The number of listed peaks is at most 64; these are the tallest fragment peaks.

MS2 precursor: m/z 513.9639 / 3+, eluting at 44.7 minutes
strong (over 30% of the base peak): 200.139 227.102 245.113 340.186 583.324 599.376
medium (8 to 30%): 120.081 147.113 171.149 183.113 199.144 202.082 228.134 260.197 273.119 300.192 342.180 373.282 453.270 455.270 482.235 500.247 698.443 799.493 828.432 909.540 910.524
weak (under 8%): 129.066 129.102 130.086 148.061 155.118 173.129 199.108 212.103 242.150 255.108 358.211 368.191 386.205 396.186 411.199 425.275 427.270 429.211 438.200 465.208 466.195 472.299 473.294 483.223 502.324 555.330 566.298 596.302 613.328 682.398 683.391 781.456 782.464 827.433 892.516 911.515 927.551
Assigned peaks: 129.102 y1-H2O | 130.086 y1-NH3 | 147.113 y1 | 199.108 internal PE-CO | 200.139 a2 | 202.082 internal NS | 227.102 internal PE | 228.134 b2 | 242.150 internal IQ | 255.108 internal NSA-H2O | 260.197 y2 | 273.119 internal NSA | 300.192 y5++ | 340.186 internal PEI | 342.180 b3 | 373.282 y3 | 386.205 internal LNSA | 411.199 b4-H2O | 429.211 b4 | 453.270 internal PEII | 455.270 y8-H2O++ | 482.235 b5-H2O | 483.223 b5-NH3 | 500.247 b5 | 502.324 y4 | 596.302 b6-NH3 | 599.376 y5 | 613.328 b6 | 698.443 y6 | 782.464 y7-NH3 | 799.493 y7 | 909.540 y8-H2O | 910.524 y8-NH3 | 927.551 y8
Assignment: NLNSAIQTVPEIIK (prob. 0.99)
Modified residues: none
Formula: C68H118N18O22
Calculated mass: 1538.8668 Da
Precursor error: +2.0 ppm
Explained intensity: 63%
Bonds covered: 12 of 13
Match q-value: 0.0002
Source protein: Glycolate oxidase, subunit GlcD (ANACAC_01353, B0MCR1)
Residues: 233-246
Taxon: Anaerostipes caccae
Neutral mass: 1538.870 Da
Residues the ladder does not order: N1-L2

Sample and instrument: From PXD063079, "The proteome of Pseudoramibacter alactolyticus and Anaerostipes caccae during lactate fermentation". The study covers Anaerostipes caccae and Pseudoramibacter alactolyticus. Mid-exponential cell pellets lysed by bead beating in deoxycholate/B-PER, TCA precipitation, reduction/alkylation, trypsin digestion, C18 tip cleanup; label-free nanoLC-MS/MS on Q Exactive, C18, positive mode, Top10 DDA. Conditions of this sample: material: cells; time: mid-exponential phase. Proteins were subjected to digestion with trypsin. Acquisition details: instrument Q Exactive, fragmentation HCD.